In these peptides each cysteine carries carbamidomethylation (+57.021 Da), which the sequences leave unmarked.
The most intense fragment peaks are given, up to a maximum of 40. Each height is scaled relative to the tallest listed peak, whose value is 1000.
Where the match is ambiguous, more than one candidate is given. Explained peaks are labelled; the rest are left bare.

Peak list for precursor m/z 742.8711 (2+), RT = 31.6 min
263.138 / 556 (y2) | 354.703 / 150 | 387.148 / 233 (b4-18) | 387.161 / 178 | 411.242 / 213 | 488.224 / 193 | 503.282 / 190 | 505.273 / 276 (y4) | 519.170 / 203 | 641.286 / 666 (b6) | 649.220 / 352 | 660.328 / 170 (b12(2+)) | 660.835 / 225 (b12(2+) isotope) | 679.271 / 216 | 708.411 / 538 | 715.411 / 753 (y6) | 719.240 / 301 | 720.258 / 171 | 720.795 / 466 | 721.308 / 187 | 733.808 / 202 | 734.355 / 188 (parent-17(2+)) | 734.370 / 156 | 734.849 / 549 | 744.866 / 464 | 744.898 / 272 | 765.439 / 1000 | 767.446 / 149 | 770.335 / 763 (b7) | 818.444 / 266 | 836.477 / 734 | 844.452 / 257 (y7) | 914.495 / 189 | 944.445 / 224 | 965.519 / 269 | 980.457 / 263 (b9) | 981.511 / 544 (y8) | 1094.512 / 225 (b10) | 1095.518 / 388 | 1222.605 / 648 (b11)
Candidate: DSTTVHEPINKPF
Certainty: firm
Next best: none
PTMs: none | Elemental formula: C66H101N17O22 | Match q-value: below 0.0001 | Taxon: Homo sapiens | Neutral mass: 1483.728 Da | Cleavage: one end was not made by the enzyme | Order not fixed by the main ion series: D1-V5, P8-I9

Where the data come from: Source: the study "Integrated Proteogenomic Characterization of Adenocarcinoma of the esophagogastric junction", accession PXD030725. Source organism: Homo sapiens. Sample conditions: material: esophagogastric junction tissue. For digestion, trypsin was used. Instrument = autoflex.